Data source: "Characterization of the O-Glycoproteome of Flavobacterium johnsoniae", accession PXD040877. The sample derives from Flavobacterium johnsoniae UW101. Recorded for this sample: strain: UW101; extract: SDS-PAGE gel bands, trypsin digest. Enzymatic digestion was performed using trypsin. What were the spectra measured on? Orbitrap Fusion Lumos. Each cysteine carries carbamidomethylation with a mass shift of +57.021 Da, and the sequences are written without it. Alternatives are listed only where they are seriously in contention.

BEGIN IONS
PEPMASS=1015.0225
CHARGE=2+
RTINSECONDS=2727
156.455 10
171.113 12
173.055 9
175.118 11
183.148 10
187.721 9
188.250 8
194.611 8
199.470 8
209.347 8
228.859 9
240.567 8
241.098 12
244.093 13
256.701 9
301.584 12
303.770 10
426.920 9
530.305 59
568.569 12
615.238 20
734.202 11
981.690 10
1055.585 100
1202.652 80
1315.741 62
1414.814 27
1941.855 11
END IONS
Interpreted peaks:
* 175.118 = y1 +R
* 530.305 = y5
* 1055.585 = y10
* 1202.652 = y11 +F
* 1315.741 = y12 +I
* 1414.814 = y13 +V
* 173.055 = b2 +N[Deamidated]G
* 244.093 = b3 +A
* 615.238 = b6 +QNE
Peptide: N[Deamidated]GAQNEVIFPIISDGNAIR (85%); something unlisted (15%)
Mods: deamidation on N1; Molecular formula: C88H141N25O30; Explained intensity: 67%; Backbone bonds with an ion: 8 of 18; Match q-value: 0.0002; Source protein: RagB/SusD domain protein (Fjoh_1406, A5FK32); Residues: 294-312; Residues whose order the peaks leave open: N1-G2, Q4-E6, P10-D14, G15-I18